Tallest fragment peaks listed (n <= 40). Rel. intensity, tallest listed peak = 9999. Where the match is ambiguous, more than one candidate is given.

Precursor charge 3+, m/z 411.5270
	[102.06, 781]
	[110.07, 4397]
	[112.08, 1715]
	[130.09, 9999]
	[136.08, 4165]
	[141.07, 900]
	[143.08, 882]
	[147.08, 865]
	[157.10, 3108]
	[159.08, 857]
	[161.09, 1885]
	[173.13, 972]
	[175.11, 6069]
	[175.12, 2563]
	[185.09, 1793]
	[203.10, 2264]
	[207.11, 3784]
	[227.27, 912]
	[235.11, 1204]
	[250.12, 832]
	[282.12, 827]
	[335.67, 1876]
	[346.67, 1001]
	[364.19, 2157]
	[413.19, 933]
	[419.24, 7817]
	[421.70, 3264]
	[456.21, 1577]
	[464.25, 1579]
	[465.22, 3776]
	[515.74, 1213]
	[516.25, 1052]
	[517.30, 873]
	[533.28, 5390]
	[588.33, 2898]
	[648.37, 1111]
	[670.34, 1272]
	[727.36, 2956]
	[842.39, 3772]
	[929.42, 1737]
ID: TTTSN(+0.98)GHNPFR
Assignment confidence: confident, 99%
Formula: C51H77N17O19; Calculated monoisotopic mass: 1231.5582 Da; Precursor error: +0.8 ppm; Share of listed intensity explained: 58%; Cleavages seen: 8 of 10
Annotated peaks: 175.12: y1+; 419.24: y3+; 533.28: y4+; 670.34: y5+; 335.67: y5++; 727.36: y6+; 364.19: y6++; 842.39: y7+; 421.70: y7++; 929.42: y8+; 465.22: y8++; 515.74: y9++; 203.10: b2+; 516.25: y4-NH3+; 413.19: y7-NH3++; 456.21: y8-H2O++; 185.09: b2-H2O+; 175.11: a2+; 110.07: H immonium

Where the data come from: Proteolysis was carried out with trypsin. MS2 fragmentation method: HCD.